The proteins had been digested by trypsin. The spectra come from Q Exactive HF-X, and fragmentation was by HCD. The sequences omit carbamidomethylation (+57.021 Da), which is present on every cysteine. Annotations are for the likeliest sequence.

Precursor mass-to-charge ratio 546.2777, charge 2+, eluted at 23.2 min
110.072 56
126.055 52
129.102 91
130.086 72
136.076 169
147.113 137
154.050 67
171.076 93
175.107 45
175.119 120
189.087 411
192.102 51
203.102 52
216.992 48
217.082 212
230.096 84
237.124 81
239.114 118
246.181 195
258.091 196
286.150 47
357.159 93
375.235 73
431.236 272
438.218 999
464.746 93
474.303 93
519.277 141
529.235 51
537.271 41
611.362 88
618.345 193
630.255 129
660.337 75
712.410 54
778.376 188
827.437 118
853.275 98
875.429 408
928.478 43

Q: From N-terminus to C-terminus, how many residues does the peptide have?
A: It contains 9 residues.

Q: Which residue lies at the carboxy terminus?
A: R (arginine).

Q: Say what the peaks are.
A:
ion	m/z
y1 +R	175.119
y3 +LS	375.235
y4 +V	474.303
y5 +H	611.362
y6 +T	712.410
y7 +D	827.437
y8 +T	928.478
y8++	464.746
a2	237.124
p-H2O++	537.271
imm. H	110.072
imm. Y	136.076

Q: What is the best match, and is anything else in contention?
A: YTDTHVLSR - very high